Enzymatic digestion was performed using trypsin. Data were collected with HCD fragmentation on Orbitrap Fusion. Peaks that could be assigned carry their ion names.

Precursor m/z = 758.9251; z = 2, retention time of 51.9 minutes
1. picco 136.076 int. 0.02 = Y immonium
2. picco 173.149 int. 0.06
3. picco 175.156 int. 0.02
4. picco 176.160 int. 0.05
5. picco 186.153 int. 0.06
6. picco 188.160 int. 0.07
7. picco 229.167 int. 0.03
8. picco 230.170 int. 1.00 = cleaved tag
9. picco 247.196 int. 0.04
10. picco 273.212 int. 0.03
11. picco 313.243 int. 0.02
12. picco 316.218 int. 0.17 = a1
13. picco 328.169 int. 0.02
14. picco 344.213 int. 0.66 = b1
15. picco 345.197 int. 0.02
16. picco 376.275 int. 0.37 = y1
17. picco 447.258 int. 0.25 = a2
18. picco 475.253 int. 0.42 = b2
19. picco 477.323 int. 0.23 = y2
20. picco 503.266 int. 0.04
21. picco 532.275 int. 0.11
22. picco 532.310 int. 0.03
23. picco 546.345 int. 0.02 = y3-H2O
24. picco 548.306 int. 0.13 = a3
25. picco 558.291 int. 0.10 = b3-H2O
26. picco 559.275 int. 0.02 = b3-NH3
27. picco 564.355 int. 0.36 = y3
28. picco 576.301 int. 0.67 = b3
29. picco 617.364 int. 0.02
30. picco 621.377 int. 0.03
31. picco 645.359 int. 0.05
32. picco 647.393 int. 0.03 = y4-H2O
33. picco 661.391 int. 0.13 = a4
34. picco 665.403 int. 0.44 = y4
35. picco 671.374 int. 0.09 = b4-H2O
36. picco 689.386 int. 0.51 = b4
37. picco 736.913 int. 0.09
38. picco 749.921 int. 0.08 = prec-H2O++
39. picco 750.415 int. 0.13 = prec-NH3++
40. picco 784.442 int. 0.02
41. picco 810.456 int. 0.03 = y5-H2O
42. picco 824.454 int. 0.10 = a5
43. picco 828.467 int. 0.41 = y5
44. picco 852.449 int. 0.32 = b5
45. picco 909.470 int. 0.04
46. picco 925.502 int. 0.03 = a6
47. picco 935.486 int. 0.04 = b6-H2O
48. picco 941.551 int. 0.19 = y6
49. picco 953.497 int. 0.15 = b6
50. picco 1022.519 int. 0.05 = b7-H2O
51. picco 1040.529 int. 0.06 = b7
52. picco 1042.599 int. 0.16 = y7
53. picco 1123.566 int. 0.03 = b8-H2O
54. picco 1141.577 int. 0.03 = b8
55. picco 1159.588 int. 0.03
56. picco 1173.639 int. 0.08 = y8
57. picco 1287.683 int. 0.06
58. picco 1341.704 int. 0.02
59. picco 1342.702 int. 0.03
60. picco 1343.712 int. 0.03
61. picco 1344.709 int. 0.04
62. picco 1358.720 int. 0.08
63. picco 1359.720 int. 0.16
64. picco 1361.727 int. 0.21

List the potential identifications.
[+229.1629]-NMTLYTSTK[+229.1629]
Posterior probability: 99%
Other contenders: n/a